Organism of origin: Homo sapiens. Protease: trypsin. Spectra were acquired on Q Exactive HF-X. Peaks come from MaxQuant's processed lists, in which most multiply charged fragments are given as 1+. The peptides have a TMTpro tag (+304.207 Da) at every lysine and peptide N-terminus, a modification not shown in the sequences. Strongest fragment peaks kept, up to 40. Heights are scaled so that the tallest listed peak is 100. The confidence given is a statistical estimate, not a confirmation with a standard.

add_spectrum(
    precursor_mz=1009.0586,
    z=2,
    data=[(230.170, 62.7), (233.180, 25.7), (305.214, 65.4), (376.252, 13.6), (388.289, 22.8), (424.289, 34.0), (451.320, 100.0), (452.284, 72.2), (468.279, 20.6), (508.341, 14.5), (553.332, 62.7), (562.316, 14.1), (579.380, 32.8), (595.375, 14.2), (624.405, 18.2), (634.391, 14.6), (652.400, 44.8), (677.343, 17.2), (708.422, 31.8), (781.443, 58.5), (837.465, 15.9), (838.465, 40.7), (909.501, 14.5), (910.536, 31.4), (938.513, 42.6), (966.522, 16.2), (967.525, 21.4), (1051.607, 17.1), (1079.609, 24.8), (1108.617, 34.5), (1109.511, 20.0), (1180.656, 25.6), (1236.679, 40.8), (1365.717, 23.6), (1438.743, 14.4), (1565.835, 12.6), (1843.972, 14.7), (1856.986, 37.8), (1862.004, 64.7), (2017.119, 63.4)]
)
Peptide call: FTVEGAGLTEEQK - 99%
PTMs: only the fixed ones | Monoisotopic mass: 2016.1025 Da | Bond coverage: 12 of 12 | Protein's organism: Homo sapiens | Peptide ends: one end was not made by the enzyme
Assignments:
* 305.214 = whole tag
* 424.289 = a1
* 451.320 = y1
* 452.284 = b1
* 553.332 = b2
* 579.380 = y2
* 624.405 = a3
* 634.391 = b3-H2O
* 652.400 = b3
* 708.422 = y3
* 781.443 = b4
* 837.465 = y4
* 838.465 = b5
* 909.501 = b6
* 938.513 = y5
* 966.522 = b7
* 1051.607 = y6
* 1079.609 = b8
* 1108.617 = y7
* 1180.656 = b9
* 1236.679 = y9
* 1365.717 = y10
* 1438.743 = b11
* 1565.835 = y12
* 2017.119 = p